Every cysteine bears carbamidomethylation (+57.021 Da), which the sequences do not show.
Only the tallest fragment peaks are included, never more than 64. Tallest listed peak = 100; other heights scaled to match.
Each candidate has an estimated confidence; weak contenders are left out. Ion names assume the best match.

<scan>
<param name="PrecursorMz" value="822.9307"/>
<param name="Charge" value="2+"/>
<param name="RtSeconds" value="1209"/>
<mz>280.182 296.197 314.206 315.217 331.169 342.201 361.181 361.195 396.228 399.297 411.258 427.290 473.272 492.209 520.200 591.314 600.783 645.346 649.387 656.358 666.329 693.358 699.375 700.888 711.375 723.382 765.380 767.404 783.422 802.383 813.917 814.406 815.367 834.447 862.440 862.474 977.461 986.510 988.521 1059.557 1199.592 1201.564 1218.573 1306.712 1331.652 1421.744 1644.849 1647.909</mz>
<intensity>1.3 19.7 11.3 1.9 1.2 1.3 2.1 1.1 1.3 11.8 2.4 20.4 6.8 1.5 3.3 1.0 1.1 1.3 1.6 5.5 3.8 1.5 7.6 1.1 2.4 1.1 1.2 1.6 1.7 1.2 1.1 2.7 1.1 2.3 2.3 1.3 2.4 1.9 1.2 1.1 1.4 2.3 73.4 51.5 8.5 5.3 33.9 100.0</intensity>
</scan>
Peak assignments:
361.181 y3
699.375 y6
862.440 y7
977.461 y8
1218.573 y11
1331.652 y12
666.329 y12 2+
314.206 b3
427.290 b4
783.422 b8
600.783 y11-H2O 2+
296.197 b3-H2O
399.297 a4
813.917 parent-H2O 2+
1644.849 parent
411.258 int(SLIP)
520.200 int(PGSDY)
Call: LSLIPGSDYPQIADR
Confidence: 90%
Mods: none
Molecular formula: C73H117N19O24
Theoretical neutral mass: 1643.8519 Da
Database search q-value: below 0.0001
Protein match: PDZ domain-containing protein (Amuc_0119, B2ULS0)
Position in protein: 153-167
Organism: Akkermansia muciniphila

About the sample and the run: Derived from Akkermansia muciniphila ATCC BAA-835. Experimental condition: strain: ATCC BAA-835; treatment: monoculture; medium: BHI base medium; material: cell pellet; time: 24 h. The digesting enzyme was trypsin. The instrument used was timsTOF Pro.